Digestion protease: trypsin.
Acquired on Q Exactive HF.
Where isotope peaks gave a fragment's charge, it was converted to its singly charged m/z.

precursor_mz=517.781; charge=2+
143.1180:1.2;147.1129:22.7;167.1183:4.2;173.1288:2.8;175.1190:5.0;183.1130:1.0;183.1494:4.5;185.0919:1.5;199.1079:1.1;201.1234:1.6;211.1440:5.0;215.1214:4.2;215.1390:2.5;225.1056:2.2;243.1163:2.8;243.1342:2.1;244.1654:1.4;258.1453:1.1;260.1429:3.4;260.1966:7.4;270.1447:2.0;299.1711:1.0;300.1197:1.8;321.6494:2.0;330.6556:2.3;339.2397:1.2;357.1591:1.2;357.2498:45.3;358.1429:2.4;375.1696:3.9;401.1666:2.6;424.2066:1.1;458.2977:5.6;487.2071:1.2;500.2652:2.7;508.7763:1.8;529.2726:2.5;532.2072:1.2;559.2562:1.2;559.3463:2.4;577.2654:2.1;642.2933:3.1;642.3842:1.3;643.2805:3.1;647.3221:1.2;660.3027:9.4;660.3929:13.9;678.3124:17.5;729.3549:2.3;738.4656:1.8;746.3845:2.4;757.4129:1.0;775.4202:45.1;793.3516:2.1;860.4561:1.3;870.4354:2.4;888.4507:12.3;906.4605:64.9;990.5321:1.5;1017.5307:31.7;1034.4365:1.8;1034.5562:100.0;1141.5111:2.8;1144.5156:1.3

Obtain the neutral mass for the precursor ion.
The value is 1033.547 Da, the product of (m/z − 1.00728) and 2.

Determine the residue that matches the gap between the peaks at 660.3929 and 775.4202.
The spacing of 115.0273 matches aspartate (D), whose residue mass is 115.0269.

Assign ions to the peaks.
147.1129 [y1], 260.1966 [y2], 357.2498 [y3], 458.2977 [y4], 559.3463 [y5], 660.3929 [y6], 775.4202 [y7], 906.4605 [y8], 260.1429 [b2], 375.1696 [b3], 577.2654 [b5], 678.3124 [b6], 888.4507 [b8], 339.2397 [y3-H2O], 642.3842 [y6-H2O], 757.4129 [y7-H2O], 243.1163 [b2-NH3], 357.1591 [b3-H2O], 358.1429 [b3-NH3], 559.2562 [b5-H2O], 660.3027 [b6-H2O], 330.6556 [b6-H2O²⁺], 870.4354 [b8-H2O], 860.4561 [a8], 508.7763 [p-H2O²⁺], 1034.5562 [p], 183.1494 [internal-PL-CO], 199.1079 [internal-TP], 211.1440 [internal-PL]

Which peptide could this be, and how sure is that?
KMDTTTPLK
Reliability: confident

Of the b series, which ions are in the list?
b2, b3, b5, b6 and b8.

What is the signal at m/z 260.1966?
m/z 260.1966 is due to y2, that is, the last 2 residues (LK), charge 1+.